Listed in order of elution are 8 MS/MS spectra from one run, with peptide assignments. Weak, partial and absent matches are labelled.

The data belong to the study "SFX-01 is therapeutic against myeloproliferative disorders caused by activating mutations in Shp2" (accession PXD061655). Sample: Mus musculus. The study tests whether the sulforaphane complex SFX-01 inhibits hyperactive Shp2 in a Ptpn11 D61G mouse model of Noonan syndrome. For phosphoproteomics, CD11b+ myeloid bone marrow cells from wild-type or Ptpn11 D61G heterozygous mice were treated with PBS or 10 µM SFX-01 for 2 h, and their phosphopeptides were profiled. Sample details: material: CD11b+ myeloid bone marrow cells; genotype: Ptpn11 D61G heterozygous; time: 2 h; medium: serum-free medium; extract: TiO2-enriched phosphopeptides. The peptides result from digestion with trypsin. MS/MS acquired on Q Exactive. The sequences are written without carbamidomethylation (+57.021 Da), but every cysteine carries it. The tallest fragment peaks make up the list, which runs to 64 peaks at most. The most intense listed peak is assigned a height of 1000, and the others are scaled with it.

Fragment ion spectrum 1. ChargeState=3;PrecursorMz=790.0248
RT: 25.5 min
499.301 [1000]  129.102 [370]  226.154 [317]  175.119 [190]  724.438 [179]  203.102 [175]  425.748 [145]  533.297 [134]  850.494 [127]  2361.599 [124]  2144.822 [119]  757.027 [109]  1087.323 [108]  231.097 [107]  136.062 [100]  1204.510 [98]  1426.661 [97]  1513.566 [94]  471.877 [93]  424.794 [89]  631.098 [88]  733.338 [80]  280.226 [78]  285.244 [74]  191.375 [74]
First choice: TEQSSGREEAESQGS[+79.9663]PKPLNR via the M+1 peak
Probability: 0.90
Share of listed intensity explained: 62%; Cleavages seen: 5 of 20
Fragment matches: {"175.119": "y1", "499.301": "y4", "724.438": "y6", "231.097": "b2", "1204.510": "b11", "850.494": "y8-H3PO4", "425.748": "y8-H3PO4++", "533.297": "y10-H3PO4++", "203.102": "a2", "757.027": "p-H3PO4+++", "226.154": "internal-PK"}

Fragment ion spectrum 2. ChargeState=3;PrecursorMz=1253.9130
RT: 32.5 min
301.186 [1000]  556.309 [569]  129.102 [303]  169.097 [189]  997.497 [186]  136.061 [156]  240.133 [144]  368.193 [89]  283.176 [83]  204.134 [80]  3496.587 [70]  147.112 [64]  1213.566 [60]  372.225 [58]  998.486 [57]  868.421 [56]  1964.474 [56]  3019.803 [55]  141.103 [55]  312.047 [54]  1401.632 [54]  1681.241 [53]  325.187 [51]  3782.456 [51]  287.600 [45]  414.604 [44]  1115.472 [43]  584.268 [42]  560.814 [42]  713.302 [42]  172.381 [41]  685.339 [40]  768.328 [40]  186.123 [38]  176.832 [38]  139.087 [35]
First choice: AKPAAQSEEETATSPAASPTPQSAERS[+79.9663]PSQEPSAPGK via the M+2 peak
Probability: 0.40
Alternative assignments: AKPAAQSEEETATSPAAS[+79.9663]PTPQSAERSPSQEPSAPGK via the M+2 peak [0.20]; AKPAAQSEEETATSPAASPT[+79.9663]PQSAERSPSQEPSAPGK via the M+2 peak [0.10]; AKPAAQSEEETATSPAASPTPQS[+79.9663]AERSPSQEPSAPGK via the M+2 peak [0.10]
The peaks do not settle the modification site.
Fragment matches for the leading candidate: {"147.112": "y1", "204.134": "y2", "301.186": "y3", "372.225": "y4", "556.309": "y6", "997.497": "y10", "1213.566": "b12", "129.102": "y1-H2O", "186.123": "y2-H2O", "283.176": "y3-H2O", "141.103": "internal-PA-CO", "169.097": "internal-PA", "240.133": "internal-PAA", "368.193": "internal-PAAQ", "584.268": "internal-PAAQSE"}

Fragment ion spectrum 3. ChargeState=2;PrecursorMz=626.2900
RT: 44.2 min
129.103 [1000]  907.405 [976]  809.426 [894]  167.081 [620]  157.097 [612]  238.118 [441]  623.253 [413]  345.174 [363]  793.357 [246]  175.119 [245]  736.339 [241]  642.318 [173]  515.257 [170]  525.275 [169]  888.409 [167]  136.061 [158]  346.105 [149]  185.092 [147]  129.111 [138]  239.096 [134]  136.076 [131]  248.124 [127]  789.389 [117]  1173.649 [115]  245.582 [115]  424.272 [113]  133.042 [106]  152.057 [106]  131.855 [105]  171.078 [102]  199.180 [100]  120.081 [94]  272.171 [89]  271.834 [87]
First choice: RGS[+79.9663]LELGNPSAA
Probability: 0.90
Share of listed intensity explained: 38%; Cleavages seen: 5 of 11
Fragment matches: {"248.124": "y3", "345.174": "y4", "623.253": "b5", "736.339": "b6", "793.357": "b7", "907.405": "b8", "525.275": "b5-H3PO4", "809.426": "b8-H3PO4"}

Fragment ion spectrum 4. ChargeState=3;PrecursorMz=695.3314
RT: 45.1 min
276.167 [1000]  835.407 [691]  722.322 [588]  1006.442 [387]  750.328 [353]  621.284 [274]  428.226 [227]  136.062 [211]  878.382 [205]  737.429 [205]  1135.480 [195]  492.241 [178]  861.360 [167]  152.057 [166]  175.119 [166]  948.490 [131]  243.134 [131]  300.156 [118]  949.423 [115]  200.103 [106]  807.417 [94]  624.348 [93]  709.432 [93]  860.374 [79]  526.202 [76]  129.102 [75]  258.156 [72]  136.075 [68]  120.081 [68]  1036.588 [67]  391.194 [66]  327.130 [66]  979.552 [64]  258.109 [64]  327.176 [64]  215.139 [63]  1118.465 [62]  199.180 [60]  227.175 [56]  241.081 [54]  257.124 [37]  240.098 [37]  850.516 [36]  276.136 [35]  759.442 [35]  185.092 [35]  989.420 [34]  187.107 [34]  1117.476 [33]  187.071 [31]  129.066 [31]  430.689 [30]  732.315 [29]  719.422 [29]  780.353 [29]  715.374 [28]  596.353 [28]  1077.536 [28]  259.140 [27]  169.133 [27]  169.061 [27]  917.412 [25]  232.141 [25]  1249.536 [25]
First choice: RTS[+79.9663]TPVILEGAQEETDTR via the M+1 peak
Probability: 0.55
Alternative assignments: RTST[+79.9663]PVILEGAQEETDTR via the M+1 peak [0.35]; RT[+79.9663]STPVILEGAQEETDTR via the M+1 peak [0.10]
The peaks do not settle the modification site.
Fragment matches for the leading candidate: {"175.119": "y1", "276.167": "y2", "391.194": "y3", "492.241": "y4", "621.284": "y5", "750.328": "y6", "878.382": "y7", "949.423": "y8", "1006.442": "y9", "1135.480": "y10", "258.156": "b2", "526.202": "b4", "722.322": "b6", "835.407": "b7", "948.490": "b8", "1077.536": "b9", "259.140": "y2-NH3", "732.315": "y6-H2O", "860.374": "y7-H2O", "861.360": "y7-NH3", "430.689": "y7-H2O++", "989.420": "y9-NH3", "1117.476": "y10-H2O", "1118.465": "y10-NH3", "327.176": "b3-H3PO4", "428.226": "b4-H3PO4", "624.348": "b6-H3PO4", "737.429": "b7-H3PO4", "850.516": "b8-H3PO4", "979.552": "b9-H3PO4", "807.417": "a7", "129.066": "internal-GA", "169.061": "internal-EG-H2O", "187.071": "internal-EG", "199.180": "internal-IL-CO", "200.103": "internal-AQ", "215.139": "internal-LE-CO", "227.175": "internal-IL", "240.098": "internal-QE-H2O", "243.134": "internal-LE", "257.124": "internal-GAQ", "258.109": "internal-QE", "300.156": "internal-LEG"}

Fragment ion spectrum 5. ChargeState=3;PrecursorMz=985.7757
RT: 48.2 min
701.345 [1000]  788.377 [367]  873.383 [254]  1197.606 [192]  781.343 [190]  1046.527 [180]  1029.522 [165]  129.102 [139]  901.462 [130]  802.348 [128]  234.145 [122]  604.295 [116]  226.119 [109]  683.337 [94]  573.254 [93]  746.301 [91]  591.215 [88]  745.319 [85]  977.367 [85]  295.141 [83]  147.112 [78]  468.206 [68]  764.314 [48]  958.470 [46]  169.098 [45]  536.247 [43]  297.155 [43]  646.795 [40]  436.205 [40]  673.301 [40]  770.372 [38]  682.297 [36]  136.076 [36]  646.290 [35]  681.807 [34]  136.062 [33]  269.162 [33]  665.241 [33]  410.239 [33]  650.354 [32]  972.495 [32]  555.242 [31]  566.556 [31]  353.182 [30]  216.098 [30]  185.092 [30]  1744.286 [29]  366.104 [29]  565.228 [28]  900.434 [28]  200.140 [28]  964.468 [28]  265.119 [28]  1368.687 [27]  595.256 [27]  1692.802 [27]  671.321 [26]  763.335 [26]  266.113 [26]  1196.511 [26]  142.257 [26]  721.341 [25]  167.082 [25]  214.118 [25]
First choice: TSTYDNVPTS[+79.9663]PQSQGNPAGALSPPASDSK via the M+1 peak
Probability: 0.65
Alternative assignments: TSTYDNVPTSPQS[+79.9663]QGNPAGALSPPASDSK via the M+1 peak [0.20]; TSTYDNVPT[+79.9663]SPQSQGNPAGALSPPASDSK via the M+1 peak [0.10]
The peaks do not settle the modification site.
Fragment matches for the leading candidate: {"147.112": "y1", "234.145": "y2", "436.205": "y4", "604.295": "y6", "701.345": "y7", "788.377": "y8", "901.462": "y9", "972.495": "y10", "1029.522": "y11", "1197.606": "y13", "1368.687": "y15", "781.343": "b7", "129.102": "y1-H2O", "683.337": "y7-H2O", "770.372": "y8-H2O", "665.241": "b6-NH3", "763.335": "b7-H2O", "764.314": "b7-NH3", "167.082": "internal-SP-H2O", "169.098": "internal-PA", "185.092": "internal-SP", "214.118": "internal-NV", "216.098": "internal-QS", "226.119": "internal-PQ", "265.119": "internal-TY", "297.155": "internal-PAGA", "353.182": "internal-SPPA", "366.104": "internal-PTS[+79.9663]", "410.239": "internal-PAGAL", "468.206": "internal-PPASD", "555.242": "internal-PPASDS", "591.215": "internal-PTS[+79.9663]PQ", "136.076": "imm(Y)"}

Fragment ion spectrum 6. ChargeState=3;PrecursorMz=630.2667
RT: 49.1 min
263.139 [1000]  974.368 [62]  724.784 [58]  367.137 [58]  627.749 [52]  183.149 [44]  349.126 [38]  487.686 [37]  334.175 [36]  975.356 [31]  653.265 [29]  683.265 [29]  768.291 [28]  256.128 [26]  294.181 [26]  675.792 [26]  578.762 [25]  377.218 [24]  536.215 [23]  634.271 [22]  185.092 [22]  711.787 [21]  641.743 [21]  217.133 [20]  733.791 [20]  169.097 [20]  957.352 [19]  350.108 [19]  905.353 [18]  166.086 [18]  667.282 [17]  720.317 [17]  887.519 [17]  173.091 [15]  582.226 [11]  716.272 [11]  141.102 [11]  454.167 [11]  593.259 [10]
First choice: DNHSQADHS[+79.9663]PLTTAAPF
Probability: 0.99
Share of listed intensity explained: 75%; Cleavages seen: 10 of 16
Fragment matches: {"166.086": "y1", "263.139": "y2", "334.175": "y3", "367.137": "b3", "454.167": "b4", "582.226": "b5", "653.265": "b6", "768.291": "b7", "905.353": "b8", "641.743": "b11++", "349.126": "b3-H2O", "350.108": "b3-NH3", "974.368": "b9-H3PO4", "487.686": "b9-H3PO4++", "536.215": "b10-H3PO4++", "683.265": "b12-H2O++", "733.791": "b13-H2O++", "141.102": "internal-AP-CO", "169.097": "internal-AP", "173.091": "internal-TA"}

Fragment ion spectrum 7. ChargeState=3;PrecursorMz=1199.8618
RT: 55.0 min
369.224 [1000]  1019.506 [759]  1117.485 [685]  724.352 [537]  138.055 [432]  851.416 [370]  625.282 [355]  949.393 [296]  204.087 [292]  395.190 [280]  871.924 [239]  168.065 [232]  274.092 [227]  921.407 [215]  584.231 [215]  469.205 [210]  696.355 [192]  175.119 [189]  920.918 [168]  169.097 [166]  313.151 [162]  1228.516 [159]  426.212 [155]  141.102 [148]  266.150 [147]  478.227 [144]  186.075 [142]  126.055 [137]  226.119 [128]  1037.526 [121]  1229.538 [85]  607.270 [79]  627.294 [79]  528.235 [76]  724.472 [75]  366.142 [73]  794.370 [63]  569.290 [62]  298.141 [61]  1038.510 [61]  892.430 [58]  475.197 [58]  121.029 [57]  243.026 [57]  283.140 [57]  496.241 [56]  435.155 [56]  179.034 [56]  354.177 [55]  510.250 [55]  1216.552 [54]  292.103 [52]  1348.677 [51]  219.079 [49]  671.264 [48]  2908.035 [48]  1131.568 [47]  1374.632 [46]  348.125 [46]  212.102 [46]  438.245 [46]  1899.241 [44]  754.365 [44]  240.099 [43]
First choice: SMESPQQDDPLPNTSQPPAETEVPAPGQMS[+79.9663]PPR via the M+2 peak
Probability: 0.85
Share of listed intensity explained: 64%; Cleavages seen: 10 of 32
Fragment matches: {"175.119": "y1", "369.224": "y3", "949.393": "y8", "475.197": "y8++", "1117.485": "y10", "1216.552": "y11", "920.918": "y17++", "219.079": "b2", "348.125": "b3", "435.155": "b4", "1228.516": "b11", "438.245": "y4-H3PO4", "569.290": "y5-H3PO4", "754.365": "y7-H3PO4", "851.416": "y8-H3PO4", "426.212": "y8-H3PO4++", "1019.506": "y10-H3PO4", "1348.677": "y13-H3PO4", "871.924": "y17-H3PO4++", "141.102": "internal-PA-CO", "169.097": "internal-PA", "212.102": "internal-PN", "226.119": "internal-PQ", "266.150": "internal-PPA", "283.140": "internal-PGQ", "298.141": "internal-PAE", "313.151": "internal-SPQ", "354.177": "internal-PQQ", "395.190": "internal-PPAE", "469.205": "internal-PQQD", "496.241": "internal-PPAET", "584.231": "internal-PQQDD", "625.282": "internal-PPAETE", "627.294": "internal-PAETEV"}

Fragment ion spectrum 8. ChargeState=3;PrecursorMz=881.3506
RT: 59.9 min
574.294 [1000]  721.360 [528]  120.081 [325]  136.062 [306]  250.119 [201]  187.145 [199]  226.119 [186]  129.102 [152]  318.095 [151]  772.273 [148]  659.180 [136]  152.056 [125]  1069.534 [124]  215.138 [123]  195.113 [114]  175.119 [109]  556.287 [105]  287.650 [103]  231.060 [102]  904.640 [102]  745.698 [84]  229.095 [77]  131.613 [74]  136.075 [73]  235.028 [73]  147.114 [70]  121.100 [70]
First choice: NYSETIEVDDS[+79.9663]DEDDIFPTNSR via the M+1 peak
Probability: 0.20
Alternative assignments: NYS[+79.9663]ETIEVDDSDEDDIFPTNSR via the M+1 peak [0.15]; NYSET[+79.9663]IEVDDSDEDDIFPTNSR via the M+1 peak [0.10]; N[+0.9840]Y[+79.9663]SETIEVDDSDEDDIFPTNSR [0.10]
Fragment matches for the leading candidate: {"175.119": "y1", "574.294": "y5", "287.650": "y5++", "721.360": "y6", "556.287": "y5-H2O", "250.119": "a2", "187.145": "internal-TI-CO", "215.138": "internal-TI", "231.060": "internal-DD", "120.081": "imm(F)", "136.075": "imm(Y)"}